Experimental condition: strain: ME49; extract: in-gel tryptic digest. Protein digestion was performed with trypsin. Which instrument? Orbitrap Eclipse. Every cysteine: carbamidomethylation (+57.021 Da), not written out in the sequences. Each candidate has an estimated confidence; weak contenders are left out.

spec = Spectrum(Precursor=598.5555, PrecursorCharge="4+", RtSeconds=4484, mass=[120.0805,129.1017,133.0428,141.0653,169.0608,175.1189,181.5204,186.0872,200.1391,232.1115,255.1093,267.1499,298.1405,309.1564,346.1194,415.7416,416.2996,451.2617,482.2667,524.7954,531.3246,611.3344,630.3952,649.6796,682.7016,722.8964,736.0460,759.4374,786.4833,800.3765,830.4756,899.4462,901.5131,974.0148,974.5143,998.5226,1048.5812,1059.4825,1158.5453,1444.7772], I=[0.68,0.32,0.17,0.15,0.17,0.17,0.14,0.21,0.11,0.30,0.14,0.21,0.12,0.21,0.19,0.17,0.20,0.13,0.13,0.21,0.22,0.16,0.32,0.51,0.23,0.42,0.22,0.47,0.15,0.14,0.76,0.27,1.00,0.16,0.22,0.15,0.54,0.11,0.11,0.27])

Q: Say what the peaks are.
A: y1 +R = 175.12; y3 +KL = 416.30; y4 +D = 531.32; y5 +V = 630.40; y6 +E = 759.44; y7 +A = 830.48; y7++ = 415.74; y8 +A = 901.51; y8++ = 451.26; y9 +F = 1048.58; y9++ = 524.80; y13 = 1444.78; y13++ = 722.90; y13+++ = 482.27; y17+++ = 611.33; y18++ +D = 974.01; y18+++ = 649.68; y19+++ +V = 682.70; y20+++ +C = 736.05; b2 +AN = 186.09; b3 +C = 346.12; y3-NH3++ = 200.14; b2-NH3 = 169.06; int. PEA = 298.14; imm(F) = 120.08; imm(C(cam)) = 133.04; y18++ 13C = 974.51

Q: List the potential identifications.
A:
  ANCVDSTAKPEAVFAAEVDKLR (confidence 99%)

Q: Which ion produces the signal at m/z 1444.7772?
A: m/z 1444.7772, ion y13, the last 13 residues (PEAVFAAEVDKLR), charge 1+.